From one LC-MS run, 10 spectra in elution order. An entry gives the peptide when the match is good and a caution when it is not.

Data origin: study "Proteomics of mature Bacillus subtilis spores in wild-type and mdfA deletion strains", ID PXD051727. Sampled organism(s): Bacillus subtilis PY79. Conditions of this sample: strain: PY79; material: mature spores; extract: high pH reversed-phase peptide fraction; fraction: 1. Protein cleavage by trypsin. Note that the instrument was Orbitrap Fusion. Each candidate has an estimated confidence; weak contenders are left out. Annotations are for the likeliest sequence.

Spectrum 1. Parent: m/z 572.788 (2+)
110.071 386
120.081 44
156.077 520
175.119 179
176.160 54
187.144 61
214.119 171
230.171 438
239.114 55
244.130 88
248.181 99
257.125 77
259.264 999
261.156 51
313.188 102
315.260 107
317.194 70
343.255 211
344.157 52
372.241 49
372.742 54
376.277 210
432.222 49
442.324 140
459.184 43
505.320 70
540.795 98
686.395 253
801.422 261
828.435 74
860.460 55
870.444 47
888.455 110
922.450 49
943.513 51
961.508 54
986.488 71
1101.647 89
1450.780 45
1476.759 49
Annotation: 156.077 (y(1)) | 257.125 (y(2)) | 344.157 (y(3)) | 459.184 (y(4)) | 343.255 (b(1)) | 442.324 (b(2)) | 686.395 (b(4)) | 801.422 (b(5)) | 888.455 (b(6)) | 239.114 (y(2)-18) | 870.444 (b(6)-18) | 315.260 (a(1)) | 860.460 (a(6)) | 110.071 (Imm-H) | 230.171 (cleaved tag)
Peptide matches:
* (tmt)-LVEN(deam)N(deam)STH [firm]
PTMs: a TMT 6/10/11-plex tag on the N-terminus, deamidation on N4 and deamidation on N5; Calculated monoisotopic mass: 1143.5611 Da; Bonds covered: 6 of 7; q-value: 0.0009

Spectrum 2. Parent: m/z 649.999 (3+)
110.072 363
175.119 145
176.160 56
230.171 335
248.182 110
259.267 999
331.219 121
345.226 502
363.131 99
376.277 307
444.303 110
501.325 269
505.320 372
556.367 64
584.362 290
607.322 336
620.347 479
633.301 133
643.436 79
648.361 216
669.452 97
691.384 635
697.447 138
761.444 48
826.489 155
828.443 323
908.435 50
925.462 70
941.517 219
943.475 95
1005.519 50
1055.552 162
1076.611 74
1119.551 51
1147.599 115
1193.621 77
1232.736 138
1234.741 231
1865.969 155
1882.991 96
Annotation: 376.277 (y(1)) | 505.320 (y(2)) | 620.347 (y(3)) | 691.384 (y(4)) | 828.443 (y(5)) | 331.219 (b(1)) | 444.303 (b(2)) | 501.325 (b(3)) | 648.361 (b(4)) | 761.444 (b(5)) | 1005.519 (b(7)) | 1119.551 (b(8)) | 925.462 (y(6)-17) | 584.362 (b(4)-64) | 697.447 (b(5)-64) | 826.489 (b(6)-64) | 941.517 (b(7)-64) | 110.072 (Imm-H) | 230.171 (cleaved tag)
Peptide matches:
* (tmt)-TLGM(ox)IEN(deam)NHADEK(tmt) as its M+1 isotope [fair]
* (tmt)-TLGM(ox)IENN(deam)HADEK(tmt) as its M+1 isotope [speculative]

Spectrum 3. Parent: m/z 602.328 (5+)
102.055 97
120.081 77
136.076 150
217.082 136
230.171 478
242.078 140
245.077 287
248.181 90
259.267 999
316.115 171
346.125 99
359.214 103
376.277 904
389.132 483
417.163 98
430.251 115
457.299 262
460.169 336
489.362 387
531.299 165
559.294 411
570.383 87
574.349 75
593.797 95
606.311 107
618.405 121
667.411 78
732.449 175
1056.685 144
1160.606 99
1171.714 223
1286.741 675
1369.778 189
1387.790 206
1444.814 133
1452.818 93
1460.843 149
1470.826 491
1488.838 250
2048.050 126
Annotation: 376.277 (y(1)) | 489.362 (y(2)) | 618.405 (y(3)) | 732.449 (y(4)) | 457.299 (b(3)) | 570.383 (b(4)) | 1056.685 (b(6)) | 1171.714 (b(7)) | 1286.741 (b(8)) | 1387.790 (b(9)) | 1488.838 (b(10)) | 2048.050 (b(15)) | 1369.778 (b(9)-18) | 1470.826 (b(10)-18) | 1460.843 (a(10)) | 217.082 (internal DT) | 245.077 (internal DE) | 346.125 (internal TDE) | 102.055 (Imm-E) | 230.171 (cleaved tag)
Peptide matches:
* (tmt)-GLGIEK(tmt)DDTTVTDEDVQNELK(tmt) as its M+1 isotope [firm]
PTMs: a TMT 6/10/11-plex tag on the N-terminus, a TMT 6/10/11-plex tag on K6 and a TMT 6/10/11-plex tag on K21; Calculated monoisotopic mass: 3005.6013 Da; Bonds covered: 12 of 20; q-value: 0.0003

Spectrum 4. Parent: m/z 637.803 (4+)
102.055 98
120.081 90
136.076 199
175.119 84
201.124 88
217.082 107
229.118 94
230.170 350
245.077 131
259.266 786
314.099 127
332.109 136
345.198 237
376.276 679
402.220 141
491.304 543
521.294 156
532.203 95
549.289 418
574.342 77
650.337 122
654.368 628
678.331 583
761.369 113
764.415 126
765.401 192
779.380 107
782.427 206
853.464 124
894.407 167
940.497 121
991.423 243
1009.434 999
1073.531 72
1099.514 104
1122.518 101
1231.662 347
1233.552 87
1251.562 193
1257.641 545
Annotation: 376.276 (y(1)) | 491.304 (y(2)) | 654.368 (y(3)) | 782.427 (y(4)) | 853.464 (y(5)) | 940.497 (y(6)) | 345.198 (b(1)) | 402.220 (b(2)) | 549.289 (b(3)) | 678.331 (b(4)) | 779.380 (b(5)) | 894.407 (b(6)) | 1009.434 (b(7)) | 1122.518 (b(8)) | 1251.562 (b(9)) | 764.415 (y(4)-18) | 765.401 (y(4)-17) | 761.369 (b(5)-18) | 991.423 (b(7)-18) | 1233.552 (b(9)-18) | 521.294 (a(3)) | 650.337 (a(4)) | 201.124 (internal DL-28) | 217.082 (internal TD) | 229.118 (internal DL) | 245.077 (internal DE) | 314.099 (internal TDD-18) | 332.109 (internal TDD) | 102.055 (Imm-E) | 120.081 (Imm-F) | 136.076 (Imm-Y) | 230.170 (cleaved tag)
Peptide matches:
* (tmt)-N(deam)GFETDDLEIDESAQYDK(tmt) [firm]
PTMs: a TMT 6/10/11-plex tag on the N-terminus, deamidation on N1 and a TMT 6/10/11-plex tag on K18; Calculated monoisotopic mass: 2547.1906 Da; Bonds covered: 15 of 17; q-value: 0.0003

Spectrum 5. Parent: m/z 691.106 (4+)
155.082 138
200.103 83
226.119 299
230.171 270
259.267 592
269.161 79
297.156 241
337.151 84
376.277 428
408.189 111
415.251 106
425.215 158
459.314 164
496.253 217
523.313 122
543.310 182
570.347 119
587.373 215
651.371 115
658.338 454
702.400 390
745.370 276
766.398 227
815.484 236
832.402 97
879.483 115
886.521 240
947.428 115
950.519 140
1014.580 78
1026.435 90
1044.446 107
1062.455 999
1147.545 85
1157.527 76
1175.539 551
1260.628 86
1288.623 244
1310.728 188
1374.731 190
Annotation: 376.277 (y(1)) | 523.313 (y(2)) | 651.371 (y(3)) | 766.398 (y(4)) | 879.483 (y(5)) | 950.519 (y(6)) | 1374.731 (y(11)) | 415.251 (b(2)) | 543.310 (b(3)) | 658.338 (b(4)) | 745.370 (b(5)) | 832.402 (b(6)) | 947.428 (b(7)) | 1062.455 (b(8)) | 1175.539 (b(9)) | 1288.623 (b(10)) | 459.314 (y(2)-64) | 587.373 (y(3)-64) | 702.400 (y(4)-64) | 815.484 (y(5)-64) | 886.521 (y(6)-64) | 1014.580 (y(7)-64) | 1310.728 (y(11)-64) | 1044.446 (b(8)-18) | 1157.527 (b(9)-18) | 1147.545 (a(9)) | 1260.628 (a(10)) | 155.082 (internal PG) | 200.103 (internal AQ) | 226.119 (internal PGA) | 297.156 (internal PGAA) | 425.215 (internal PGAAQ) | 496.253 (internal PGAAQA) | 230.171 (cleaved tag)
Peptide matches:
* (tmt)-ANQN(deam)SSN(deam)DLLVPGAAQAIDQM(ox)K(tmt) [firm]
PTMs: a TMT 6/10/11-plex tag on the N-terminus, deamidation on N4, deamidation on N7, oxidation on M21 and a TMT 6/10/11-plex tag on K22; Calculated monoisotopic mass: 2760.4006 Da; Bonds covered: 16 of 21; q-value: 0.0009

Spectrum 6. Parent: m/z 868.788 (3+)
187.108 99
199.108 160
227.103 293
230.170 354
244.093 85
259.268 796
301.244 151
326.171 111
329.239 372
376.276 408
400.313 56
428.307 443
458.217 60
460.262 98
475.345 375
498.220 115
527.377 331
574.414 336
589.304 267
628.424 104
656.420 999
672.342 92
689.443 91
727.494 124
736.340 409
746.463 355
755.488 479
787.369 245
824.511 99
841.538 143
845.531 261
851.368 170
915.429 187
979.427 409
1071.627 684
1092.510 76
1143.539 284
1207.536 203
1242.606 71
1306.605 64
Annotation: 376.276 (y(1)) | 475.345 (y(2)) | 574.414 (y(3)) | 689.443 (y(4)) | 746.463 (y(5)) | 845.531 (y(6)) | 1071.627 (y(8)) | 460.262 (b(2)) | 589.304 (b(3)) | 736.340 (b(4)) | 851.368 (b(5)) | 979.427 (b(6)) | 1092.510 (b(7)) | 1207.536 (b(8)) | 1306.605 (b(9)) | 672.342 (b(4)-64) | 787.369 (b(5)-64) | 915.429 (b(6)-64) | 1143.539 (b(8)-64) | 1242.606 (b(9)-64) | 199.108 (internal PE-28) | 227.103 (internal PE) | 244.093 (internal N(deam)Q) | 326.171 (internal VPE) | 498.220 (internal PEVGD) | 230.170 (cleaved tag)
Peptide matches:
* (tmt)-TEEM(ox)N(deam)QIDVQVPEVGDVVK(tmt) [firm]
PTMs: a TMT 6/10/11-plex tag on the N-terminus, oxidation on M4, deamidation on N5 and a TMT 6/10/11-plex tag on K19; Calculated monoisotopic mass: 2603.3406 Da; Bonds covered: 15 of 18; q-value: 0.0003

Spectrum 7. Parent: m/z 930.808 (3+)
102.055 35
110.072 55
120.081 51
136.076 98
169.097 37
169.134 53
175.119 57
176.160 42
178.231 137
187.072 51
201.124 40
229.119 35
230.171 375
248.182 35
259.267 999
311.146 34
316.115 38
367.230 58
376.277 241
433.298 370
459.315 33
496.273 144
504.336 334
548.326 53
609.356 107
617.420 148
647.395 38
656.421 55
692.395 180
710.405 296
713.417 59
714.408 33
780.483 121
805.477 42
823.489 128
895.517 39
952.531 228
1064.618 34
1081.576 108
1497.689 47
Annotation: 376.277 (y(1)) | 433.298 (y(2)) | 504.336 (y(3)) | 617.420 (y(4)) | 780.483 (y(5)) | 895.517 (y(6)) | 367.230 (b(1)) | 496.273 (b(2)) | 609.356 (b(3)) | 710.405 (b(4)) | 823.489 (b(5)) | 952.531 (b(6)) | 1081.576 (b(7)) | 1497.689 (b(11)) | 692.395 (b(4)-18) | 805.477 (b(5)-18) | 187.072 (internal AD) | 201.124 (internal DL-28) | 229.119 (internal DL) | 316.115 (internal EAD) | 102.055 (Imm-E) | 110.072 (Imm-H) | 136.076 (Imm-Y) | 230.171 (cleaved tag)
Peptide matches:
* (tmt)-HELTIEEADN(deam)DLDGLN(deam)YLAGK(tmt) [fair]
* (tmt)-HELTIEEADN(deam)DLDGLNYLAGK(tmt) as its M+1 isotope [speculative]
Either deamidation, or the instrument picked a heavier isotope.

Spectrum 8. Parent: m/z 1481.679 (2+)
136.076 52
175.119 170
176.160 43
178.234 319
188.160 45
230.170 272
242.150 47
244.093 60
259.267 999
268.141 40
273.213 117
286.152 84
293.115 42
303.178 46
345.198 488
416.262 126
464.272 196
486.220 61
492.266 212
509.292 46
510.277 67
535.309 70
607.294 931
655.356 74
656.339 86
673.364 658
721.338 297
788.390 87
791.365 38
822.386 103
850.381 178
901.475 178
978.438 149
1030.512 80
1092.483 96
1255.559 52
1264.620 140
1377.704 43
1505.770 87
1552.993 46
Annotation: 175.119 (y(1)) | 303.178 (y(2)) | 416.262 (y(3)) | 673.364 (y(5)) | 788.390 (y(6)) | 901.475 (y(7)) | 1030.512 (y(8)) | 1264.620 (y(10)) | 1377.704 (y(11)) | 1505.770 (y(12)) | 345.198 (b(1)) | 492.266 (b(2)) | 607.294 (b(3)) | 721.338 (b(4)) | 850.381 (b(5)) | 978.438 (b(6)) | 1092.483 (b(7)) | 286.152 (y(2)-17) | 655.356 (y(5)-18) | 656.339 (y(5)-17) | 464.272 (a(2)) | 822.386 (a(5)) | 242.150 (internal QI) | 244.093 (internal NE) | 293.115 (internal YE) | 486.220 (internal EIDQ) | 136.076 (Imm-Y) | 230.170 (cleaved tag)
Peptide matches:
* (tmt)-DFN(deam)NEQNYSDQIAYEIDQEIQR [firm]
PTMs: a TMT 6/10/11-plex tag on the N-terminus and deamidation on N3; Calculated monoisotopic mass: 2961.3467 Da; Bonds covered: 17 of 21; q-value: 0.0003

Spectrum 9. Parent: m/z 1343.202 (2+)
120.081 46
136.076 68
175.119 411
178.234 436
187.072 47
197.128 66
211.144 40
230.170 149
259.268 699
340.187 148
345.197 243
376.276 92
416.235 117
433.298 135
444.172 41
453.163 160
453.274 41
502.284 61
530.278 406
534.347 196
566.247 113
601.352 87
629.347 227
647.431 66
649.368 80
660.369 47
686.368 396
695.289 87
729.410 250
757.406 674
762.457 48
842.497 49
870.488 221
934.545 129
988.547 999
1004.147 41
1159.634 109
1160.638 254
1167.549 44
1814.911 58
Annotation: 175.119 (y(1)) | 660.369 (y(6)) | 1159.634 (y(11)) | 345.197 (b(1)) | 416.235 (b(2)) | 530.278 (b(3)) | 629.347 (b(4)) | 686.368 (b(5)) | 757.406 (b(6)) | 870.488 (b(7)) | 502.284 (a(3)) | 601.352 (a(4)) | 729.410 (a(6)) | 842.497 (a(7)) | 230.170 (cleaved tag) | 1160.638 (y(11) iso1)
Peptide matches:
* (tmt)-DANVGAIPVVDEDGETLVGIVTDR as its M+2 isotope [good]
PTMs: a TMT 6/10/11-plex tag on the N-terminus; Calculated monoisotopic mass: 2682.3915 Da; Bonds covered: 10 of 23; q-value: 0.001

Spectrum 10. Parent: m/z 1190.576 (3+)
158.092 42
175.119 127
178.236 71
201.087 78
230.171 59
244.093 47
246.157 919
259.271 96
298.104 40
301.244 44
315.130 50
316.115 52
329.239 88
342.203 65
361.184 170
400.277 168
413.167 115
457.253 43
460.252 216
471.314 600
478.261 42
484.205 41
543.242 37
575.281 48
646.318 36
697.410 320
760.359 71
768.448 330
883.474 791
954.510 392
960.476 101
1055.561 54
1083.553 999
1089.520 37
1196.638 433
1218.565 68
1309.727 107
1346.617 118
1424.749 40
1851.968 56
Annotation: 175.119 (y(1)) | 246.157 (y(2)) | 361.184 (y(3)) | 460.252 (y(4)) | 575.281 (y(5)) | 646.318 (y(6)) | 760.359 (y(7)) | 960.476 (y(9)) | 1089.520 (y(10)) | 1218.565 (y(11)) | 1346.617 (y(13)) | 329.239 (b(1)) | 400.277 (b(2)) | 471.314 (b(3)) | 697.410 (b(5)) | 768.448 (b(6)) | 883.474 (b(7)) | 954.510 (b(8)) | 1083.553 (b(9)) | 1196.638 (b(10)) | 1309.727 (b(11)) | 1424.749 (b(12)) | 1851.968 (b(16)) | 158.092 (y(1)-17) | 301.244 (a(1)) | 1055.561 (a(9)) | 201.087 (internal EA) | 244.093 (internal DQ) | 298.104 (internal EAD-18) | 315.130 (internal DQA) | 316.115 (internal EAD) | 342.203 (internal LID) | 413.167 (internal PEAD) | 484.205 (internal PEADA) | 230.171 (cleaved tag)
Peptide matches:
* (tmt)-VAAPEADAELIDLDQAIEEGAEESLNADVN(deam)AR as its M+1 isotope [tentative]
* (tmt)-VAAPEADAELIDLDQ(deam)AIEEGAEESLNADVN(deam)AR [speculative]
Either deamidation, or the instrument picked a heavier isotope.